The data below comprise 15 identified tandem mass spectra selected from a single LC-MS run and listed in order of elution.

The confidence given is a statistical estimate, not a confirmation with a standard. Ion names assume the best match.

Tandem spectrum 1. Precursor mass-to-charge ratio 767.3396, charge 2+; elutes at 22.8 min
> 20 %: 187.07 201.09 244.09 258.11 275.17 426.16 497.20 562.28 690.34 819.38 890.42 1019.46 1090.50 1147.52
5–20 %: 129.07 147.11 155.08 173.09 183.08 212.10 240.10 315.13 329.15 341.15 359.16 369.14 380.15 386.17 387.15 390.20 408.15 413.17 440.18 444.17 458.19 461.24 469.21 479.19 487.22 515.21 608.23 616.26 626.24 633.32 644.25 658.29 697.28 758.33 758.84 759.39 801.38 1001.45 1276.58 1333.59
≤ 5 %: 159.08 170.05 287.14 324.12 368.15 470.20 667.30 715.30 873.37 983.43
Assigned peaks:
147.11,y1
275.17,y3
390.20,y4
461.24,y5
562.28,y6
633.32,y7
690.34,y8
819.38,y9
890.42,y10
1019.46,y11
1090.50,y12
1147.52,y13
1333.59,y15
667.30,y15^2+
201.09,b2
258.11,b3
387.15,b4
444.17,b5
515.21,b6
644.25,b7
801.38,y9-H2O
1001.45,y11-H2O
658.29,y15-H2O^2+
183.08,b2-H2O
240.10,b3-H2O
369.14,b4-H2O
426.16,b5-H2O
497.20,b6-H2O
626.24,b7-H2O
697.28,b8-H2O
173.09,a2
359.16,a4
487.22,a6
616.26,a7
758.33,precursor-H2O^2+
129.07,int. AG
159.08,int. GE-CO
187.07,int. GE
244.09,int. GEG
315.13,int. AGEG
329.15,int. GAEA
Interpretation: EAGEGAEAEGATADGAK
Assignment confidence: very high
Mods: none
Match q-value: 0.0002

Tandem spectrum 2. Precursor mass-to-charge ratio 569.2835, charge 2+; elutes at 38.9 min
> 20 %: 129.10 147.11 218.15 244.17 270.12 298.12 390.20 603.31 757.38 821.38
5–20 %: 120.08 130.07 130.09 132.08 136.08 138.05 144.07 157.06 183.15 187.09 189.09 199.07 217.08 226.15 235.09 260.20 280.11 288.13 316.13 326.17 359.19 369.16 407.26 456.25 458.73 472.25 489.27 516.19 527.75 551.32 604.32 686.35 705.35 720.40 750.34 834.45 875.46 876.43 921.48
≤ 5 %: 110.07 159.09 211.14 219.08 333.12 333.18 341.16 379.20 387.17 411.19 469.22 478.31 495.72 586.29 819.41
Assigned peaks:
147.11,y1
260.20,y2
407.26,y3
720.40,y6
834.45,y7
921.48,y8
217.08,b2
129.10,y1-H2O
130.09,y1-NH3
199.07,b2-H2O
189.09,a2
120.08,F immonium
Interpretation: DTSNNQAFLK
Assignment confidence: high
Mods: none
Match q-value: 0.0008
Probable second peptide in the scan: EWAM(ox)NVGDAK, 2+, precursor 568.76. Ions: y2 218.15, b2 316.13, y3 333.18, b3 387.17, y4 390.20, y5 489.27, y6 603.31, y7 750.34, y8 821.38

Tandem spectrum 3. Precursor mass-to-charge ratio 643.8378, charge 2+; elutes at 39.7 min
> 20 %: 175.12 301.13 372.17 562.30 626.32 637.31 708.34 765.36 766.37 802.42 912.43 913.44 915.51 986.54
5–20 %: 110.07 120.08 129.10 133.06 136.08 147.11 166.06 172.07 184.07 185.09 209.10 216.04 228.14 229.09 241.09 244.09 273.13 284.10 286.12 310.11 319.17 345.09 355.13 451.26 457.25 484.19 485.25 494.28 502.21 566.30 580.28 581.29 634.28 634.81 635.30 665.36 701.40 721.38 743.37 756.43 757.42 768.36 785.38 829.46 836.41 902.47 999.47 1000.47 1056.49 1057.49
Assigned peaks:
175.12,y1
451.26,y3
566.30,y4
665.36,y5
802.42,y6
915.51,y7
986.54,y8
562.30,y9^2+
301.13,b2
372.17,b3
485.25,b4
721.38,b6
836.41,b7
273.13,a2
209.10,int. HA
110.07,H immonium
136.08,Y immonium
Interpretation: YHAIHVDIYR
Assignment confidence: very high
Mods: none
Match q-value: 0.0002

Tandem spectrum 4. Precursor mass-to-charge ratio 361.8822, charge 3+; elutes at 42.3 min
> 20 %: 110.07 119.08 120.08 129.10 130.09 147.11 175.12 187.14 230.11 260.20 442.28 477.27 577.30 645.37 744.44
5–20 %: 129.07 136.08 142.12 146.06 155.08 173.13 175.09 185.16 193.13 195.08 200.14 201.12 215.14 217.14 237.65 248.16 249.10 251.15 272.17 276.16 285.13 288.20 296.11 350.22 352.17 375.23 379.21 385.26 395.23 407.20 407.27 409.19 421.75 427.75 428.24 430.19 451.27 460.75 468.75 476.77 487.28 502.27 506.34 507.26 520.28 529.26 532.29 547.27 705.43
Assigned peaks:
175.12,y1
288.20,y2
385.26,y3
193.13,y3^2+
442.28,y4
430.19,b4
529.26,b5
Interpretation: KGEDVLGPLR
Assignment confidence: high
Mods: none
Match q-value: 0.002

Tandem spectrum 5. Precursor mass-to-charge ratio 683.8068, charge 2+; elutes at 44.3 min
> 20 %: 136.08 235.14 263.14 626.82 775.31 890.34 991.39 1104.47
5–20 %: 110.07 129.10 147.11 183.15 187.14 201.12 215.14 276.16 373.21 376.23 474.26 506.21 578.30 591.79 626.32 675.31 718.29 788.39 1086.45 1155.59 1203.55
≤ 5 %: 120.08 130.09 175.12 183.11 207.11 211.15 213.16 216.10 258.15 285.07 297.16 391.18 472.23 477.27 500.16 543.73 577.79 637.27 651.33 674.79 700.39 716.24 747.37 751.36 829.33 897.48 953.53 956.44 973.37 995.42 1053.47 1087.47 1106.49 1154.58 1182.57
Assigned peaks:
147.11,y1
276.16,y2
391.18,y3
506.21,y4
718.29,y6
775.31,y7
890.34,y8
991.39,y9
1104.47,y10
1203.55,y11
263.14,b2
376.23,b3
477.27,b4
129.10,y1-H2O
130.09,y1-NH3
258.15,y2-H2O
973.37,y9-H2O
1086.45,y10-H2O
543.73,y10-H2O^2+
235.14,a2
674.79,precursor-H2O^2+
187.14,int. LT-CO
213.16,int. VL
215.14,int. LT
136.08,Y immonium
Interpretation: YVLTDGPDDDEK
Assignment confidence: very high
Mods: none
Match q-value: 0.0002

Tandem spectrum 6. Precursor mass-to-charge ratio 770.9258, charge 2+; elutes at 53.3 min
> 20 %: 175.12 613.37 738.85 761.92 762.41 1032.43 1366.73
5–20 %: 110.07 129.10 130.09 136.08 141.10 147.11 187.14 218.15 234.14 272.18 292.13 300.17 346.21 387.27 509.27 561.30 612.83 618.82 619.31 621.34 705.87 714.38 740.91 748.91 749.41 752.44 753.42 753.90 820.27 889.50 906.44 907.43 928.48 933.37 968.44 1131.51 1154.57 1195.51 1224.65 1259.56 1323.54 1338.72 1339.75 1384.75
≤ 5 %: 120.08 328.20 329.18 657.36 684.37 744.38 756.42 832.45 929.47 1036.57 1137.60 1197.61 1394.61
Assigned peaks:
175.12,y1
387.27,y3
613.37,y5
621.34,y10^2+
714.38,y11^2+
300.17,b2
928.48,b7
1154.57,b9
1366.73,b11
752.44,y6-NH3
889.50,y7-NH3
1036.57,y8-NH3
1224.65,y10-NH3
612.83,y10-NH3^2+
705.87,y11-NH3^2+
272.18,a2
761.92,precursor-H2O^2+
762.41,precursor-NH3^2+
110.07,H immonium
120.08,F immonium
Interpretation: LWSTFHRPELVR
Assignment confidence: high
Mods: none
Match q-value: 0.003

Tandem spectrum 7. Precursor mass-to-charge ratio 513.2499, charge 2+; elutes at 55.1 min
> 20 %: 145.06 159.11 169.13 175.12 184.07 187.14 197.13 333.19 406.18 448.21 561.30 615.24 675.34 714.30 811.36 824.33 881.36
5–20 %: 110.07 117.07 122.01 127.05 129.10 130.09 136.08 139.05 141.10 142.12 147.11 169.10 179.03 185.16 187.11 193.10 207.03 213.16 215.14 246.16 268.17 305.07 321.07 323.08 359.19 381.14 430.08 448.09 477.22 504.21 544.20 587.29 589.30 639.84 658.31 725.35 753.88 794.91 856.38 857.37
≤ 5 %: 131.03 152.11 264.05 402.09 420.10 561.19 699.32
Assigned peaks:
175.12,y1
381.14,y3
544.20,y4
615.24,y5
714.30,y6
811.36,y7
406.18,y7^2+
215.14,b2
197.13,b2-H2O
187.14,a2
268.17,int. PVA
136.08,Y immonium
Interpretation: LTPVAYGC(mmts)R
Assignment confidence: very high
Mods: methylthio (MMTS) blocking on C8
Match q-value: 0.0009

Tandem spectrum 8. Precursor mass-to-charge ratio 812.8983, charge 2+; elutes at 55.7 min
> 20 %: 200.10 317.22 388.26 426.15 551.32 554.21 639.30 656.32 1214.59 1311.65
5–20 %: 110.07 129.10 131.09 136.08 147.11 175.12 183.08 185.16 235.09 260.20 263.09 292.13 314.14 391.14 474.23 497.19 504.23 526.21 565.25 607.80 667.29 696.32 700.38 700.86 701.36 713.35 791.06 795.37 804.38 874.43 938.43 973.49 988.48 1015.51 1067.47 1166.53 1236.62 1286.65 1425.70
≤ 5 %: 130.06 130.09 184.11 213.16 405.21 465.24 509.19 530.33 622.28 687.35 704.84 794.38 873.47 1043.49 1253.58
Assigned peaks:
175.12,y1
530.33,y4
873.47,y7
988.48,y8
1214.59,y10
607.80,y10^2+
1311.65,y11
656.32,y11^2+
1425.70,y12
713.35,y12^2+
200.10,b2
314.14,b3
704.84,y12-NH3^2+
183.08,b2-NH3
804.38,precursor-NH3^2+
554.21,int. PPEDD
Interpretation: AQNPPEDDEVLIER
Assignment confidence: very high
Mods: none
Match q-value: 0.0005

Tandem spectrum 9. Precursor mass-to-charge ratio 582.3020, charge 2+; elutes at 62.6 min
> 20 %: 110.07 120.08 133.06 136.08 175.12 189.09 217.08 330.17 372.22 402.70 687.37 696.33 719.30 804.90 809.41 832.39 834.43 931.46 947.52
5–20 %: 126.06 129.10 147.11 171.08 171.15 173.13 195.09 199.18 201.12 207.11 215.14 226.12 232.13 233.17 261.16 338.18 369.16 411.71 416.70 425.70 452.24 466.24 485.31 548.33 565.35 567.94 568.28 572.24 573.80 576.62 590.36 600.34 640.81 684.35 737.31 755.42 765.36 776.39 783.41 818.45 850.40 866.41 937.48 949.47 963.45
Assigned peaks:
147.11,y1
372.22,y3
485.31,y4
600.34,y5
687.37,y6
834.43,y7
947.52,y8
217.08,b2
330.17,b3
129.10,y1-H2O
189.09,a2
120.08,F immonium
Interpretation: SELFSDLPQK
Assignment confidence: very high
Mods: none
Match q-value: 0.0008

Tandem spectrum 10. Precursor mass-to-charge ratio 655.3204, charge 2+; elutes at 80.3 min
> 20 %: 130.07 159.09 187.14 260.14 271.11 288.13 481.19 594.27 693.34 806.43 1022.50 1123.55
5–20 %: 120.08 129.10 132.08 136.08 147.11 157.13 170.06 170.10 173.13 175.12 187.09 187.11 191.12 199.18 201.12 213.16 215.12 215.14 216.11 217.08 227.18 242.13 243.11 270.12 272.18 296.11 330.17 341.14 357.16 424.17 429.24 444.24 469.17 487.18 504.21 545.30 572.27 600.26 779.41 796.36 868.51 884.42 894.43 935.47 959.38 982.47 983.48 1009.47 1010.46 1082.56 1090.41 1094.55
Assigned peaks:
147.11,y1
296.11,y2
424.17,y3
481.19,y4
594.27,y5
693.34,y6
806.43,y7
935.47,y8
1022.50,y9
1123.55,y10
288.13,b2
504.21,b4
129.10,y1-H2O
270.12,b2-H2O
357.16,b3-H2O
260.14,a2
213.16,int. IV
217.08,int. SE
330.17,int. SEI
429.24,int. SEIV
159.09,W immonium
Interpretation: WTSEIVIGQC(mmts)K
Assignment confidence: very high
Mods: methylthio (MMTS) blocking on C10
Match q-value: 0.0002

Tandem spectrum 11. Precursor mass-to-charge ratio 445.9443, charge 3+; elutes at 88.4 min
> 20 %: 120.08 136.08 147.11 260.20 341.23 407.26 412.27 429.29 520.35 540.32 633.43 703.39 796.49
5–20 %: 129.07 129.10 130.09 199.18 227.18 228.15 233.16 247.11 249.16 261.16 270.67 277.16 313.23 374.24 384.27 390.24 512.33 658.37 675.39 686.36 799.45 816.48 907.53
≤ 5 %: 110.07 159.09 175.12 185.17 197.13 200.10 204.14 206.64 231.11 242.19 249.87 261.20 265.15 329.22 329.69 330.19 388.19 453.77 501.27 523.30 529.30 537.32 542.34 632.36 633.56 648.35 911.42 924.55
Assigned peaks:
147.11,y1
260.20,y2
407.26,y3
204.14,y3^2+
520.35,y4
633.43,y5
796.49,y6
924.55,y7
228.15,b2
341.23,b3
412.27,b4
206.64,b4^2+
540.32,b5
270.67,b5^2+
703.39,b6
816.48,b7
129.10,y1-H2O
130.09,y1-NH3
242.19,y2-H2O
390.24,y3-NH3
907.53,y7-NH3
523.30,b5-NH3
686.36,b6-NH3
799.45,b7-NH3
313.23,a3
384.27,a4
512.33,a5
675.39,a6
199.18,int. LL-CO
200.10,int. AQ
227.18,int. LL
233.16,int. LF-CO
249.16,int. YL-CO
261.16,int. LF
277.16,int. YL
374.24,int. LLF
120.08,F immonium
136.08,Y immonium
Interpretation: RALAQYLLFLK
Assignment confidence: very high
Mods: none
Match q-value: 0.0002

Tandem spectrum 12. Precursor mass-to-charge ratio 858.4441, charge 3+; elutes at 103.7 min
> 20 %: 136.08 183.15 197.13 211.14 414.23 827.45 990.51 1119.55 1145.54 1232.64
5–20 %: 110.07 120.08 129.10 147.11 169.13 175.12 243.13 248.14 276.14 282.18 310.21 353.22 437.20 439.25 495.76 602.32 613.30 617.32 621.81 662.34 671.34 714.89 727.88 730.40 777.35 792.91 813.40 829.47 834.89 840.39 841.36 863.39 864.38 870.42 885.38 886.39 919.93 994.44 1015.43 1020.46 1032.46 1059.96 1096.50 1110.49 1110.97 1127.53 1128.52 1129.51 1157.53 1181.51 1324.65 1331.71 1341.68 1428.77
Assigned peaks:
175.12,y1
617.32,y4
730.40,y5
827.45,y6
414.23,y6^2+
990.51,y7
495.76,y7^2+
1119.55,y8
1232.64,y9
1331.71,y10
1428.77,y11
714.89,y11^2+
276.14,b2
1032.46,b9
1145.54,b10
621.81,b11^2+
1341.68,b12
671.34,b12^2+
727.88,b13^2+
886.39,b8-NH3
1015.43,b9-NH3
1127.53,b10-H2O
1128.52,b10-NH3
613.30,b11-NH3^2+
1324.65,b12-NH3
662.34,b12-H2O^2+
248.14,a2
169.13,int. PV-CO
183.15,int. IP-CO
197.13,int. PV
211.14,int. IP
243.13,int. EI
310.21,int. IPV
439.25,int. EIPV
602.32,int. PVLEY
120.08,F immonium
136.08,Y immonium
Interpretation: QFGPTDKEEIPVLEYPLQQWR
Assignment confidence: very high
Mods: none
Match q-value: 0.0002

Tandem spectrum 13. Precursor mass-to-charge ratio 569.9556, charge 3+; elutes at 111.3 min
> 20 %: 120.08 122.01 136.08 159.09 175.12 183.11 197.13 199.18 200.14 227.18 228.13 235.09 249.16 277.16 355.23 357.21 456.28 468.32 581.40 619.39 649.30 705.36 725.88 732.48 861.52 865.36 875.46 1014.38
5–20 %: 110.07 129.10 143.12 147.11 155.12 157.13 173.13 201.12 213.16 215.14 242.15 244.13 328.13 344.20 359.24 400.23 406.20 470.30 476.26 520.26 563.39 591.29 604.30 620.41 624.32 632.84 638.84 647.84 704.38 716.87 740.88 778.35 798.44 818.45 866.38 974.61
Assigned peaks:
147.11,y1
520.26,y4
649.30,y5
778.35,y6
865.36,y7
1014.38,y8
242.15,b2
355.23,b3
468.32,b4
581.40,b5
129.10,y1-H2O
563.39,b5-H2O
Interpretation: QLILLLC(mmts)SEENMQK
Assignment confidence: high
Mods: methylthio (MMTS) blocking on C7
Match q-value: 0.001

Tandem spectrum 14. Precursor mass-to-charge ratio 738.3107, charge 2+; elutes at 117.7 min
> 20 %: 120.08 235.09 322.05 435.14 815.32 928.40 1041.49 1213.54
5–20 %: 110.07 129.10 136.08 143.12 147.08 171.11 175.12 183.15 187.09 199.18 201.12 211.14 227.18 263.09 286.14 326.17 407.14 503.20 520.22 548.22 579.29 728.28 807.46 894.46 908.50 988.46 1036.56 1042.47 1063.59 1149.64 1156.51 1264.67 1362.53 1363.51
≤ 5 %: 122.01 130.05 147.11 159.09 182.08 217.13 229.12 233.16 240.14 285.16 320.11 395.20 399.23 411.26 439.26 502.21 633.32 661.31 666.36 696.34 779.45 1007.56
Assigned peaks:
175.12,y1
579.29,y4
728.28,y5
815.32,y6
928.40,y7
1041.49,y8
1156.51,y9
1213.54,y10
1362.53,y11
263.09,b2
320.11,b3
435.14,b4
548.22,b5
235.09,a2
407.14,a4
520.22,a5
199.18,int. LI-CO
201.12,int. IS
227.18,int. LI
229.12,int. DL
286.14,int. GDL
322.05,int. C(mmts)GD
399.23,int. GDLI
120.08,F immonium
Interpretation: LC(mmts)GDLISC(mmts)FQER
Assignment confidence: very high
Mods: methylthio (MMTS) blocking on C2 and methylthio (MMTS) blocking on C8
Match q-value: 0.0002

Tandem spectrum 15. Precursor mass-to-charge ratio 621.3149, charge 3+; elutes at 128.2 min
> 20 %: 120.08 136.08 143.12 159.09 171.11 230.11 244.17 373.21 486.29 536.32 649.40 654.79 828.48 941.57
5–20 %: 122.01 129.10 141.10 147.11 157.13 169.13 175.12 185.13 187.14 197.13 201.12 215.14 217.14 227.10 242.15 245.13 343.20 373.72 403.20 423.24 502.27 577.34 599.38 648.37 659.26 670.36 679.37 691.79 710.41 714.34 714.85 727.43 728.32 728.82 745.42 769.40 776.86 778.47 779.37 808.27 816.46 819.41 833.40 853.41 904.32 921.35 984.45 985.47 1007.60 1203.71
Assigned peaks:
147.11,y1
373.21,y3
486.29,y4
599.38,y5
727.43,y6
828.48,y7
941.57,y8
679.37,y12^2+
171.11,b2
242.15,b3
659.26,b7
808.27,b8
921.35,b9
129.10,y1-H2O
710.41,y6-NH3
670.36,y12-H2O^2+
904.32,b9-NH3
143.12,a2
343.20,int. ITQ
Interpretation: GLAC(mmts)NPGC(mmts)IITQILPEK
Assignment confidence: high
Mods: methylthio (MMTS) blocking on C4 and methylthio (MMTS) blocking on C8
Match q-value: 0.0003

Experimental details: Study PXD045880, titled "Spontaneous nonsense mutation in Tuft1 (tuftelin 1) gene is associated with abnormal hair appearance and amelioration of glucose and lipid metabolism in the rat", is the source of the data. The biological source of the sample is Rattus norvegicus. The study asks how a spontaneous nonsense mutation in the Tuft1 gene, found in the BXH6 recombinant inbred rat strain, affects glucose and lipid metabolism. Liver proteomes of four wild-type and four Tuft1 mutant BXH6 rats were compared by label-free DDA proteomics. Experimental condition: strain: BXH6 recombinant inbred; material: liver; genotype: wild type. Peptides were generated by digestion with trypsin. The peptide ions were fragmented by HCD; the mass spectrometer was Orbitrap Exploris 480.